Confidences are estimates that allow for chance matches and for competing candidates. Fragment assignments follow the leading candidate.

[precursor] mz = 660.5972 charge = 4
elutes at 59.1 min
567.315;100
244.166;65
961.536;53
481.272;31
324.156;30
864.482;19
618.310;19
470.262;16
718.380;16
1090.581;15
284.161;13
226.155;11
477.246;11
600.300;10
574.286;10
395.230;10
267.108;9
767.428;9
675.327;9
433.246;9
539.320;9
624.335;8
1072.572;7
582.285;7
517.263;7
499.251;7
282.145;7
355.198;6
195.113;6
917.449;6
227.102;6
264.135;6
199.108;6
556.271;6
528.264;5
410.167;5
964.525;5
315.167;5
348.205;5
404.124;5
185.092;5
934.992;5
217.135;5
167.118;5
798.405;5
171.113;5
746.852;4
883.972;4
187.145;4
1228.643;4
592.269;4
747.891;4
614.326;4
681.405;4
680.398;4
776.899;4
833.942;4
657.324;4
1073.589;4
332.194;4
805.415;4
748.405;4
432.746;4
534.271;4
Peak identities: nothing assigned
First choice: unknown

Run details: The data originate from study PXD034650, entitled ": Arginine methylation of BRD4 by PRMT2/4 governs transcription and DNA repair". Species of origin: Homo sapiens. Experimental condition: strain: HEK293T; material: Myc-BRD4 immunoprecipitate gel band; genotype: overexpression of Myc-BRD4. Proteins were proteolysed with trypsin. Spectra were acquired by HCD fragmentation; the instrument was Orbitrap Fusion Lumos.